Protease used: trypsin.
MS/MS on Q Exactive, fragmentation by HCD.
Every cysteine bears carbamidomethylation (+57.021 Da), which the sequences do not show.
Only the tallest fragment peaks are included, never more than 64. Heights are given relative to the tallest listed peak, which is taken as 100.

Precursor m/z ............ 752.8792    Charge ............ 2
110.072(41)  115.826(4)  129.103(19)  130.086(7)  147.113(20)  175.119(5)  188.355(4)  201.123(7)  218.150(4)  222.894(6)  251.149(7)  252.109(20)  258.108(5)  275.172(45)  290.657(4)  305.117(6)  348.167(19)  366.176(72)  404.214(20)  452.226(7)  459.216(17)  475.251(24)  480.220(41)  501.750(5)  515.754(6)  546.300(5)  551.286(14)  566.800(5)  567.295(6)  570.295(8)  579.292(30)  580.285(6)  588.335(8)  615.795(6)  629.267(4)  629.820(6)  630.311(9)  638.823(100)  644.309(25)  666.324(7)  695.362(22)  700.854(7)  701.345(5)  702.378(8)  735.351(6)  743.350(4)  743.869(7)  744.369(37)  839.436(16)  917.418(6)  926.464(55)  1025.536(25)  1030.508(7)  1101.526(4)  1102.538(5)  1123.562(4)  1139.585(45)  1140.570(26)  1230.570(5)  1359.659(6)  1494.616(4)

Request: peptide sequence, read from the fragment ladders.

The precursor m/z of 752.8792 at charge 2+ translates to a neutral mass of 1503.744 Da.

y series read C-terminus first; origin at water plus a proton (19.018):
y1 147.113: +128.095 = K
y2 218.150: +71.037 = A
y3 275.172: +57.022 = G
y4 404.214: +129.042 = E
y5 475.251: +71.037 = A
y6 588.335: +113.084 = L/I
y7 702.378: +114.043 = N
y8 839.436: +137.058 = H
y9 926.464: +87.028 = S
y10 1025.536: +99.072 = V
y11 1139.585: +114.049 = N
From the last y ion up to MH+: 365.17 = a stretch of undetermined residues

b series, N-terminal end first, starting from the mass of a proton (1.007):
b? 366.176: +365.169 = a stretch of undetermined residues
b? 480.220: +114.044 = N
b? 579.292: +99.072 = V
b? 666.324: +87.032 = S
b? 917.418: +251.094 = perhaps H + N (order unknown)
b? 1030.508: +113.090 = L/I
b? 1230.570: +200.062 = perhaps A + E (order unknown)
(MH+ - H2O) less the final b ion: 256.17 = perhaps K + K, or K + Q (order unknown)

Sequence with mass gaps: [gap 365.169]NVSHNLAEGAK. Each L may be isoleucine.

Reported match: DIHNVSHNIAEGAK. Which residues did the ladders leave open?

DIH weighs 365.170, for the gap of 365.169.
Peptide mass: 1503.743 Da (calculated).

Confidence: high
Peak assignments:
147.113 y1
218.150 y2
275.172 y3
404.214 y4
475.251 y5
588.335 y6
702.378 y7
839.436 y8
926.464 y9
1025.536 y10
1139.585 y11
570.295 y11 2+
638.823 y12 2+
695.362 y13 2+
366.176 b3
480.220 b4
579.292 b5
666.324 b6
917.418 b8
459.216 b8 2+
1030.508 b9
515.754 b9 2+
1230.570 b11
615.795 b11 2+
644.309 b12 2+
129.103 y1-H2O
130.086 y1-NH3
629.820 y12-H2O 2+
630.311 y12-NH3 2+
348.167 b3-H2O
201.123 a2
452.226 a4
743.869 prec-H2O 2+
744.369 prec-NH3 2+
251.149 int(IH)
252.109 int(HN)
258.108 int(AEG)
110.072 immonium H